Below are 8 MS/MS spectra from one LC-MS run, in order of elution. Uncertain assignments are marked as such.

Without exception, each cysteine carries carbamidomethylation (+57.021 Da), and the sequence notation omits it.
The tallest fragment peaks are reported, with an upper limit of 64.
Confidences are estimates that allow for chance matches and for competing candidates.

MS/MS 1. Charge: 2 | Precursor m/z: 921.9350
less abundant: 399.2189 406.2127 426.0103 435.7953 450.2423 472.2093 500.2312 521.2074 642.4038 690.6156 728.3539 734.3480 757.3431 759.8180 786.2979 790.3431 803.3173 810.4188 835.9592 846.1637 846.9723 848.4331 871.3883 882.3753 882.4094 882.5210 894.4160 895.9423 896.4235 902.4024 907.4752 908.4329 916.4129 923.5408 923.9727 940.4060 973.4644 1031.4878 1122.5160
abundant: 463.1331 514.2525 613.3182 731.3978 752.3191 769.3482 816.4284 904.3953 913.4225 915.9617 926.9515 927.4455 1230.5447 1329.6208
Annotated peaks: 406.2127 [y3+]; 1230.5447 [y12+]; 1329.6208 [y13+]; 514.2525 [b5+]; 613.3182 [b6+]; 1122.5160 [b12+]; 790.3431 [b16-H2O++]; 913.4225 [parent-NH3++]
Likeliest peptide: IVDDAVSGGGNHESVCVK
Chance of being right: 60%

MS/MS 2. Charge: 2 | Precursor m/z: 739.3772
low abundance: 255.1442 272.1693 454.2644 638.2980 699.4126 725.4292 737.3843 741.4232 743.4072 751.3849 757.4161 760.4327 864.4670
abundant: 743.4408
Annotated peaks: 638.2980 [y6+]; 751.3849 [y7+]; 864.4670 [y8+]
Likeliest peptide: NNQSGILISDSTTK
Chance of being right: 60%

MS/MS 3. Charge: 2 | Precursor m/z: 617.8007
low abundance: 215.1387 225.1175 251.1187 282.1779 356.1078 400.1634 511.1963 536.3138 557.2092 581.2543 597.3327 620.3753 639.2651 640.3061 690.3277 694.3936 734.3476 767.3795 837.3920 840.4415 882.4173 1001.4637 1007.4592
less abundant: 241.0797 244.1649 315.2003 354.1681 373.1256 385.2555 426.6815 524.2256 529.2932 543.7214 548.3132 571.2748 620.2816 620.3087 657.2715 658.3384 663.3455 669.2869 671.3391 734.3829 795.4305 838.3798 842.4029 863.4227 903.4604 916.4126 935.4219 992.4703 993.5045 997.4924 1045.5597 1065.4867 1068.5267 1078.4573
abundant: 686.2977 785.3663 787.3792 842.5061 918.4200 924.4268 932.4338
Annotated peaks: 385.2555 [y3+]; 548.3132 [y4+]; 663.3455 [y5+]; 734.3829 [y6+]; 863.4227 [y7+]; 992.4703 [y8+]; 354.1681 [b3-H2O+]; 215.1387 [a2+]
Likeliest peptide: ELEEADYPLR
Chance of being right: 90%
Probably mixed in: KPESEDVFMEEDVAPK, 3+, precursor 617.29. Ions: 244.1649 [y2+]; 315.2003 [y3+]; 571.2748 [b5+]; 658.3384 [y6+]; 686.2977 [b6+]; 785.3663 [b7+]; 787.3792 [y7+]; 918.4200 [y8+]; 932.4338 [b8+]; 1065.4867 [y9+]

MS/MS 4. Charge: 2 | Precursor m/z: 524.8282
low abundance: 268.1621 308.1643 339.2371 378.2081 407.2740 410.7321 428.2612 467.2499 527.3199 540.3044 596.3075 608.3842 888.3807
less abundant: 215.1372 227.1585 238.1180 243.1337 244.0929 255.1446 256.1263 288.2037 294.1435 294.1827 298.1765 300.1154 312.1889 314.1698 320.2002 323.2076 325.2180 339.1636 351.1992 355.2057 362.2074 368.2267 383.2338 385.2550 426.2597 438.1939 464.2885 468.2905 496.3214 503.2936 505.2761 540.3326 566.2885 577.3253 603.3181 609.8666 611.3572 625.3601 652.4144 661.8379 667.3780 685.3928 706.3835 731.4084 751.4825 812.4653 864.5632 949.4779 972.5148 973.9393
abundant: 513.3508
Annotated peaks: 652.4144 [y6+]; 751.4825 [y7+]; 864.5632 [y8+]; 298.1765 [b3+]; 255.1446 [y2-NH3+]
Likeliest peptide: SPLVAIPVPR
Chance of being right: 90%

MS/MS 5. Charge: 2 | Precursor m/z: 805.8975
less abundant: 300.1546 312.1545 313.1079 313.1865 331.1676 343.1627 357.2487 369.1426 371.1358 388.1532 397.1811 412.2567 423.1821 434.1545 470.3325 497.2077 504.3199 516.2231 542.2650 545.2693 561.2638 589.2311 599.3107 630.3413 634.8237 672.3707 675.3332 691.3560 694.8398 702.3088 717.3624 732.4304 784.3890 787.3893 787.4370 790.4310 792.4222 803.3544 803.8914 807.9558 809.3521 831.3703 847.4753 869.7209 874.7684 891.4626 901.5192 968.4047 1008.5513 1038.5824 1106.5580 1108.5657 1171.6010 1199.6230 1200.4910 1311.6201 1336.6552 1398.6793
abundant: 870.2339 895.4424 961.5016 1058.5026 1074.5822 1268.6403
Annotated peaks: 691.3560 [y7+]; 895.4424 [y9+]; 1058.5026 [y10+]; 1171.6010 [y11+]; 1268.6403 [y12+]; 634.8237 [y12++]; 343.1627 [b3+]; 423.1821 [b4-NH3+]
Likeliest peptide: NVEPIYGFASGGPFR
Chance of being right: 90%

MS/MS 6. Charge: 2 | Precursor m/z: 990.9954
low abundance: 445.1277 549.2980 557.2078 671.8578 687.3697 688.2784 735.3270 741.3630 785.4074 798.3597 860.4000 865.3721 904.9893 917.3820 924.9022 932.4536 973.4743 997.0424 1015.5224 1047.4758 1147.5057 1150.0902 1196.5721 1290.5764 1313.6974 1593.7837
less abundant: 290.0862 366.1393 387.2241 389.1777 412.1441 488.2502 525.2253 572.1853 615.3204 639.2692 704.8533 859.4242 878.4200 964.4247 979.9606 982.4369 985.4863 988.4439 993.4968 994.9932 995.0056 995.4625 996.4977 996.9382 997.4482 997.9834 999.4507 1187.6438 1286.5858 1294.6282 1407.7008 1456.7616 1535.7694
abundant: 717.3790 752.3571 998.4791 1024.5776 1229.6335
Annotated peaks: 717.3790 [y7+]; 1229.6335 [y13+]; 615.3204 [y13++]; 671.8578 [y14++]; 1456.7616 [y15+]; 412.1441 [b4+]; 525.2253 [b5+]; 639.2692 [b6+]; 752.3571 [b7+]; 735.3270 [b7-NH3+]; 1047.4758 [b11-NH3+]
Likeliest peptide: [Gln->pyro-Glu]-QNGELNLPGSASLPSSGIEK
Chance of being right: 90%

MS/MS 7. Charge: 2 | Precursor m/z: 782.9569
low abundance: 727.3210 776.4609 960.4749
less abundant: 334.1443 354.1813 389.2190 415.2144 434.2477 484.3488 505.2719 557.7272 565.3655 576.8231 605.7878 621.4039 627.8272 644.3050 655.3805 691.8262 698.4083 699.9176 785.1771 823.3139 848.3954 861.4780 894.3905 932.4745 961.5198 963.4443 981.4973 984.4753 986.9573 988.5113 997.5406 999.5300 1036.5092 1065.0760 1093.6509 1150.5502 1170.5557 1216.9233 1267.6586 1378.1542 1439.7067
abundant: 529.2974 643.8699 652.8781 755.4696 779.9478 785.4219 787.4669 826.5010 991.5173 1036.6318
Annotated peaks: 529.2974 [y5+]; 755.4696 [y7+]; 826.5010 [y8+]; 1093.6509 [y11+]; 652.8781 [y13++]; 1036.6318 [b10+]; 415.2144 [y4-NH3+]; 643.8699 [y13-H2O++]
Likeliest peptide: FLPNGPIALLPIGDK
Chance of being right: 90%

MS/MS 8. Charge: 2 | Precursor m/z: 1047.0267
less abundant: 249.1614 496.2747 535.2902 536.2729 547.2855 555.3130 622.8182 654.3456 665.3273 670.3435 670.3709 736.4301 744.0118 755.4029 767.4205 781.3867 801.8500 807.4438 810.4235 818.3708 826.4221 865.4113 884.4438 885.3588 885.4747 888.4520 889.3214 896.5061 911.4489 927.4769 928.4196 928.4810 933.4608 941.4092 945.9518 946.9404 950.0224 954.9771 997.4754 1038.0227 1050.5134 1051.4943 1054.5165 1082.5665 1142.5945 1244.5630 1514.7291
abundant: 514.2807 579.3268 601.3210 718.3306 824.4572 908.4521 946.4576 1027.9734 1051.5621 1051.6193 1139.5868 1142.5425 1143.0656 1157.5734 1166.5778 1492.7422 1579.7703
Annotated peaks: 579.3268 [y5+]; 807.4438 [y7+]; 1166.5778 [y10+]; 1492.7422 [y13+]; 1579.7703 [y14+]; 911.4489 [y16++]; 954.9771 [y17++]; 514.2807 [b5+]; 601.3210 [b6+]; 826.4221 [b8+]; 927.4769 [b9+]; 1514.7291 [b14+]; 781.3867 [y14-H2O++]; 945.9518 [y17-H2O++]; 946.4576 [y17-NH3++]; 496.2747 [b5-H2O+]; 1038.0227 [parent-H2O++]
Likeliest peptide: AISLESPQTPFDEVGSFLR
Chance of being right: 90%

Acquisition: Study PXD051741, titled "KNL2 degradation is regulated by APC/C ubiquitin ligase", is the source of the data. The analysed material came from Arabidopsis thaliana. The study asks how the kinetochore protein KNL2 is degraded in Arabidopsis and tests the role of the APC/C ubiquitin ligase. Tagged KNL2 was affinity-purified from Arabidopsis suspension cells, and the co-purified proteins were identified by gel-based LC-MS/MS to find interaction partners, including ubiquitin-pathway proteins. Sample conditions: extract: IgG bead affinity purification, in-gel tryptic digest. Digestion: trypsin. Mass spectrometer: maXis.